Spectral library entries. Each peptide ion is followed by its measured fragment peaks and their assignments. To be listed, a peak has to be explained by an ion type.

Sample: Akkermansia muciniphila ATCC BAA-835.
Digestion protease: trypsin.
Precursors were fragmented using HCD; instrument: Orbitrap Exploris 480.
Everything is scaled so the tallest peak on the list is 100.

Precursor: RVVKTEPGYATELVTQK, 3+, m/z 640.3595
-----
[713.431,100] <b6>
[129.102,65] <y1-H2O>
[889.501,64] <y8>
[818.462,57] <y7>
[603.822,54] <y11++>
[376.219,52] <y3>
[666.352,50] <b12++>
[102.055,42] <immonium E>
[722.893,38] <b13++>
[634.686,38] <precursor-NH3+++>
[515.788,31] <b9++>
[147.113,29] <y1>
[355.245,27] <b3>
[1109.585,26] <y10>
[588.373,23] <y5>
[1206.637,23] <y11>
[551.307,23] <b10++>
[685.438,22] <a6>
[717.419,21] <y6>
[1052.563,19] <y9>
[475.288,19] <y4>
[483.340,18] <b4>
[136.076,16] <immonium Y>
[357.218,16] <b6++>
[258.144,16] <y2-NH3>
[275.171,16] <y2>
[120.081,16] <b2-NH3++>
[434.257,16] <b8++>
[318.144,14] <int. PGY>
[130.086,13] <y1-NH3>
-----
Estimated confidence: secure, 99%

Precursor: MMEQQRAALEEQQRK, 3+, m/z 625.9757
-----
[807.422,100] <y13++>
[872.944,64] <y14++>
[104.053,34] <immonium M>
[235.093,33] <a2>
[129.102,28] <y1-H2O>
[742.899,27] <y12++>
[798.911,20] <y13-NH3++>
[678.869,15] <y11++>
[817.417,14] <y6>
[263.088,14] <b2>
[688.371,13] <y5>
[798.417,13] <y13-H2O++>
[734.387,10] <y12-NH3++>
[864.428,9] <y14-NH3++>
[620.301,9] <precursor-NH3+++>
[559.328,8] <y4>
[946.421,8] <b8>
[930.496,8] <y7>
[582.298,8] <y14+++>
[614.840,6] <y10++>
[1059.503,5] <b9>
[670.366,4] <y5-H2O>
[465.754,4] <y7++>
[863.929,4] <y14-H2O++>
[865.419,4] <b14++>
[402.675,4] <b6++>
[438.194,3] <b7++>
[392.127,3] <b3>
[800.386,3] <y6-NH3>
[335.682,3] <y5-H2O++>
[344.687,3] <y5++>
-----
Estimated confidence: secure, 99%